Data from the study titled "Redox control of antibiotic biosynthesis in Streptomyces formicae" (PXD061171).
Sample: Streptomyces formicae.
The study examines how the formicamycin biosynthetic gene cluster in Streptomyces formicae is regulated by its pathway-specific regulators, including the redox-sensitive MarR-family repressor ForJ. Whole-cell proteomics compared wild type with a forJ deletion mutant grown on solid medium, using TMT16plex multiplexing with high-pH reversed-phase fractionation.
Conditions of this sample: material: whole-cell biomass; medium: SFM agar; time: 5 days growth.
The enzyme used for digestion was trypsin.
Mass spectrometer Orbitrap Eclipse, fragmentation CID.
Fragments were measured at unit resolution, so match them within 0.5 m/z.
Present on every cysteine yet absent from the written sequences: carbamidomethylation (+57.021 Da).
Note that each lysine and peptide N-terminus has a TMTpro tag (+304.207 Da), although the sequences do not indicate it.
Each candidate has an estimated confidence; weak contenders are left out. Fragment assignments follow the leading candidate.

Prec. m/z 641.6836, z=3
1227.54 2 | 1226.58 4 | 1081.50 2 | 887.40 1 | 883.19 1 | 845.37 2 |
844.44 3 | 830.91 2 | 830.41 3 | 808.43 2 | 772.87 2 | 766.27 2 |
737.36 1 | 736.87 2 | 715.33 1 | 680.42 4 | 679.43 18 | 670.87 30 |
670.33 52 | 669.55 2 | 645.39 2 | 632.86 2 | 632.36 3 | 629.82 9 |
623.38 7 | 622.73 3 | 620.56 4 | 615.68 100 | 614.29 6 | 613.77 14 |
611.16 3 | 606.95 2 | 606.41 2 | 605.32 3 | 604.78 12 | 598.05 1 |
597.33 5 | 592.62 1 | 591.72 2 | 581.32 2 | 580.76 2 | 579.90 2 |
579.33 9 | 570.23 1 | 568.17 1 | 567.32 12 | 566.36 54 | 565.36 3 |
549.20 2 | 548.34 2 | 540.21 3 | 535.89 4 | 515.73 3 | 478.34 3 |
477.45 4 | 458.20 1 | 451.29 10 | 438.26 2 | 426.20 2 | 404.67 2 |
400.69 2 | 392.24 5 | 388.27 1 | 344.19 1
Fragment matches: y1 +K = 451.29 | y2 +D = 566.36 | y3 +I = 679.43 | b1 +S = 392.24 | b4 +PGV = 645.39 | b5 +Y = 808.43 | b7 2+ +FD = 535.89 | b8 2+ +S = 579.33 | b9 2+ +S = 622.73 | y2-H2O = 548.34 | b9-H2O = 1226.58 | b9-H2O 2+ = 613.77 | b10-H2O 2+ = 670.33 | y2 isotope = 567.32 | y3 isotope = 680.42 | b9-H2O isotope = 1227.54
Sequence: SPGVYFDSSIDK
Conf.: confident
Next best: none in contention
Molecular formula: C75[13C]14H137N15[15N]4O27
Precursor mass error: +0.4 ppm
Share of listed intensity explained: 44%
Protein: DNA-directed RNA polymerase subunit beta (rpoB, A0A291QE99)
Position in protein: 170-181
Organism: Streptomyces formicae
Observed mass: 1922.029 Da